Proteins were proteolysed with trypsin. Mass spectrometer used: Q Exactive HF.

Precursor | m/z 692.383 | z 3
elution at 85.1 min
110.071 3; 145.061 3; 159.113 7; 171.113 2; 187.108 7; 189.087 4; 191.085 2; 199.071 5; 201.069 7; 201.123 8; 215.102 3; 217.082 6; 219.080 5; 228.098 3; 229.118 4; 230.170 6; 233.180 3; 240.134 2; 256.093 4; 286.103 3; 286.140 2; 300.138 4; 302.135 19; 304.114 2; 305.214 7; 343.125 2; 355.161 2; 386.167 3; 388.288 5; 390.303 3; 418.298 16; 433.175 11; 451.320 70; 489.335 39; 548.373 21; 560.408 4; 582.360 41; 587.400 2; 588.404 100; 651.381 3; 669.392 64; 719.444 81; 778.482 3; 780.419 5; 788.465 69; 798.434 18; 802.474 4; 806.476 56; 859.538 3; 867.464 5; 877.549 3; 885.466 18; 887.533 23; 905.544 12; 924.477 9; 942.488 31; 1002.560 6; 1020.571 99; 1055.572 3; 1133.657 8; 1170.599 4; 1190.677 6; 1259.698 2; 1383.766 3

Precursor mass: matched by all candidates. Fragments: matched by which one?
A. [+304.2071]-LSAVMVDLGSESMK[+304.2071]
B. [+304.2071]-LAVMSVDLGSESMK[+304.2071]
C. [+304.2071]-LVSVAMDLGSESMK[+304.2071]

Answer B: [+304.2071]-LAVMSVDLGSESMK[+304.2071]. b and y ions with a match: 14 for A, 17 for B and 13 for C.

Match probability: 0.99
Peak annotations: y1 = 451.320 | y2 = 582.360 | y3 = 669.392 | y4 = 798.434 | y5 = 885.466 | y6 = 942.488 | y7 = 1055.572 | y8 = 1170.599 | b1 = 418.298 | b2 = 489.335 | b3 = 588.404 | b4 = 719.444 | b5 = 806.476 | b6 = 905.544 | b7 = 1020.571 | b8 = 1133.657 | b9 = 1190.677 | y3-H2O = 651.381 | y4-H2O = 780.419 | y5-H2O = 867.464 | y6-H2O = 924.477 | b5-H2O = 788.465 | b6-H2O = 887.533 | b7-H2O = 1002.560 | b10-H2O = 1259.698 | a1 = 390.303 | a3 = 560.408 | a5 = 778.482 | a6 = 877.549 | int(GS) = 145.061 | int(SV-CO) = 159.113 | int(AV) = 171.113 | int(SV) = 187.108 | int(SE-CO) = 189.087 | int(MS-CO) = 191.085 | int(SE-H2O) = 199.071 | int(MS-H2O) = 201.069 | int(DL-CO) = 201.123 | int(VD) = 215.102 | int(SE) = 217.082 | int(MS) = 219.080 | int(DL) = 229.118 | int(SES-H2O) = 286.103 | int(DLG) = 286.140 | int(SVD) = 302.135 | int(SES) = 304.114 | int(MSVD) = 433.175 | tag ion = 305.214